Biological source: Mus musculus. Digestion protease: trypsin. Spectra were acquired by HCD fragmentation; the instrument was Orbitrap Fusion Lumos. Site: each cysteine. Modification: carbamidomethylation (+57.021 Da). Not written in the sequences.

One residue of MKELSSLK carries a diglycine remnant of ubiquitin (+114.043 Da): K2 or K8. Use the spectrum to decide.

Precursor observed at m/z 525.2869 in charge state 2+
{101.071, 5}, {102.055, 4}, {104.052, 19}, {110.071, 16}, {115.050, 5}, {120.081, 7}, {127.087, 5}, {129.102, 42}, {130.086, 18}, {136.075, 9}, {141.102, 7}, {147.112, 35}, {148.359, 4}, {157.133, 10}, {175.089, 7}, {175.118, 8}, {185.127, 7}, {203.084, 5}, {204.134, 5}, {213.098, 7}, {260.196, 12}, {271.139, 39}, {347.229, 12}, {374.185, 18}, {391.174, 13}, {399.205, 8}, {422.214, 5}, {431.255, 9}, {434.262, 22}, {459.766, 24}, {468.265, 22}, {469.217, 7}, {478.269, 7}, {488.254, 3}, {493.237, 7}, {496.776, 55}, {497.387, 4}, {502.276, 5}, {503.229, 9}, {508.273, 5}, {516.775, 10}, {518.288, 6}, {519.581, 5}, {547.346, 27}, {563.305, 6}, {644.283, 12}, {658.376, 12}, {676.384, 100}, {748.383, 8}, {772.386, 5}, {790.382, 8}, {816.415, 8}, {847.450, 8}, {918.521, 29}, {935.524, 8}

It is K2, and not K8, that fits y1 at 147.112, y5 at 547.346 and y6 at 676.384. The modification lies on K2, hence MK[+114.0429]ELSSLK.

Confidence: high
Fragment matches:
102.055 imm. E
104.052 imm. M
129.102 y1-H2O
130.086 y1-NH3
147.112 y1
260.196 y2
347.229 y3
374.185 b2
434.262 y4
459.766 y7²⁺
503.229 b3
516.775 parent-NH3²⁺
547.346 y5
658.376 y6-H2O
676.384 y6
790.382 b6
918.521 y7